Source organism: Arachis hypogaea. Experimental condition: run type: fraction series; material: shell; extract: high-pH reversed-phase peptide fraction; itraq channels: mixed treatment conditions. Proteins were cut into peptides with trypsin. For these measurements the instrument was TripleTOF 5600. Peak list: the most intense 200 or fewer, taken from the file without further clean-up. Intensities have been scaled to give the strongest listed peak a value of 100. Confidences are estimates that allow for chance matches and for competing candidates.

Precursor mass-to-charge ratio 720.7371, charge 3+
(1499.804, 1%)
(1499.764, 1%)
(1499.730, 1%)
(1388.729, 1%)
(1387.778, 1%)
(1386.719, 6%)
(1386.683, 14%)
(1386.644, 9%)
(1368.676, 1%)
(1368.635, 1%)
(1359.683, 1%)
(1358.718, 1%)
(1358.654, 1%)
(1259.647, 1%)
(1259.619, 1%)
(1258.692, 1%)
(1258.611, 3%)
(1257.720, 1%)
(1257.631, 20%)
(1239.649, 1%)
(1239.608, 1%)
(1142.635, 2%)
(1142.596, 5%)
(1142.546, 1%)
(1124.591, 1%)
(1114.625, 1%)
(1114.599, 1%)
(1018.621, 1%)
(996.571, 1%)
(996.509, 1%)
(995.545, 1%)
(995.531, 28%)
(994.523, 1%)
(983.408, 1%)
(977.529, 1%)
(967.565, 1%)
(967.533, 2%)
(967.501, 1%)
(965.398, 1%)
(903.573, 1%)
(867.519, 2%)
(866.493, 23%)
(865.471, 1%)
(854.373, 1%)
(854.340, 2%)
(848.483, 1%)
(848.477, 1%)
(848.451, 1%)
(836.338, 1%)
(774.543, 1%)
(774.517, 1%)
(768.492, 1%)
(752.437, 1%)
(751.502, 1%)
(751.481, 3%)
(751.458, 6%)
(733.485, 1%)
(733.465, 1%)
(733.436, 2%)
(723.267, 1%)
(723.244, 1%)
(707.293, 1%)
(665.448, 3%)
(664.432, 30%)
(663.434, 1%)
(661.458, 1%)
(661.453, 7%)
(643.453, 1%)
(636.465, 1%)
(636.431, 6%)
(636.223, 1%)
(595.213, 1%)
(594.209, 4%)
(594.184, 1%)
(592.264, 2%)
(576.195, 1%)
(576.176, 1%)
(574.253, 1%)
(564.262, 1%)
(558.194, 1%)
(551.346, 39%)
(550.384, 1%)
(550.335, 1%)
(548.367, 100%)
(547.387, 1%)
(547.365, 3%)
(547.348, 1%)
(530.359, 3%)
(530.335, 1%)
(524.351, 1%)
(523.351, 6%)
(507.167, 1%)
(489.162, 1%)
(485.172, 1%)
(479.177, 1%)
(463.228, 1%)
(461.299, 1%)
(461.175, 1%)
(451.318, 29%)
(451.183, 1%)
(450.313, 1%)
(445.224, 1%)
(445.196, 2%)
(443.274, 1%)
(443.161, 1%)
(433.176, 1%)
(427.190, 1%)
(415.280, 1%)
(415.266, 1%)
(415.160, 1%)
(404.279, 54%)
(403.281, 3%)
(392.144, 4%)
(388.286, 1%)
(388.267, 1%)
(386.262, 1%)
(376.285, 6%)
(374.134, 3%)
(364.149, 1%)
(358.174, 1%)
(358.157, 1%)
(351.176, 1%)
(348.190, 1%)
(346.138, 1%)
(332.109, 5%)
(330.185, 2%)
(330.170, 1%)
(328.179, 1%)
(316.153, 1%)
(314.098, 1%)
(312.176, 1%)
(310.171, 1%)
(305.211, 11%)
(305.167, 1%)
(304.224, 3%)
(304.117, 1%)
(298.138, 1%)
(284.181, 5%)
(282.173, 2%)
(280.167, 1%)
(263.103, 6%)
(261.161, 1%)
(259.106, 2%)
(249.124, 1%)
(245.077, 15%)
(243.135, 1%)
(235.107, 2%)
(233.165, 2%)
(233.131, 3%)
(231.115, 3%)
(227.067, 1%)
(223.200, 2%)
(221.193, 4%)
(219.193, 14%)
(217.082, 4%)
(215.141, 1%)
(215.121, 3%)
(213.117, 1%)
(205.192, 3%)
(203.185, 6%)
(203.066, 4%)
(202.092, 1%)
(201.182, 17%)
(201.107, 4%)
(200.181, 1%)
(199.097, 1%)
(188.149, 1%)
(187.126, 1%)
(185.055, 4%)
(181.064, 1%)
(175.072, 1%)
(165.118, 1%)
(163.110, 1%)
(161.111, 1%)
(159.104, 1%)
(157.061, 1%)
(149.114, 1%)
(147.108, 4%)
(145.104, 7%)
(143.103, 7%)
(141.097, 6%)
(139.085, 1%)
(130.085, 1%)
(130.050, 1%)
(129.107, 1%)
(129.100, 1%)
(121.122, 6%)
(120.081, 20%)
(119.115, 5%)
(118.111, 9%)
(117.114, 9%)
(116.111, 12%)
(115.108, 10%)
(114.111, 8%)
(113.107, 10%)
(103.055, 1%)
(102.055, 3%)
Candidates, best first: {"[+304.2054]-VFISDEFDELLPK[+304.2054]": "99%"}
Mods: an iTRAQ 8-plex tag on the N-terminus and an iTRAQ 8-plex tag on K13
Molecular formula: C87[13C]14H158N20[15N]2O29
Error: -3.7 ppm
Explained intensity: 69%
Cleavages seen: 12 of 12
Measured neutral mass: 2159.189 Da
Residues whose order the peaks leave open: none
Peaks accounted for: 451.318 (y1); 548.367 (y2); 661.453 (y3); 774.543 (y4); 903.573 (y5); 1018.621 (y6); 404.279 (b1); 551.346 (b2); 664.432 (b3); 751.458 (b4); 866.493 (b5); 995.531 (b6); 1142.596 (b7); 1257.631 (b8); 1386.683 (b9); 1499.764 (b10); 530.359 (y2-18); 733.465 (b4-18); 848.477 (b5-18); 977.529 (b6-18); 1124.591 (b7-18); 1239.608 (b8-18); 1368.676 (b9-18); 376.285 (a1); 523.351 (a2); 636.431 (a3); 967.533 (a6); 1114.599 (a7); 175.072 (int SD-28); 185.055 (int SD-18); 203.066 (int SD); 215.141 (int EL-28); 217.082 (int DE-28); 227.067 (int DE-18); 233.165 (int FI-28); 235.107 (int FD-28); 243.135 (int EL); 245.077 (int DE); 261.161 (int FI); 263.103 (int FD); 314.098 (int SDE-18); 332.109 (int SDE); 348.190 (int FIS); 358.157 (int DEL); 374.134 (int DEF-18); 392.144 (int DEF); 479.177 (int SDEF); 507.167 (int DEFD); 102.055 (immonium E); 305.211 (cleaved tag); 113.107 (tag reporter); 114.111 (tag reporter); 115.108 (tag reporter); 116.111 (tag reporter); 117.114 (tag reporter); 118.111 (tag reporter); 119.115 (tag reporter); 121.122 (tag reporter); 524.351 (a2+i)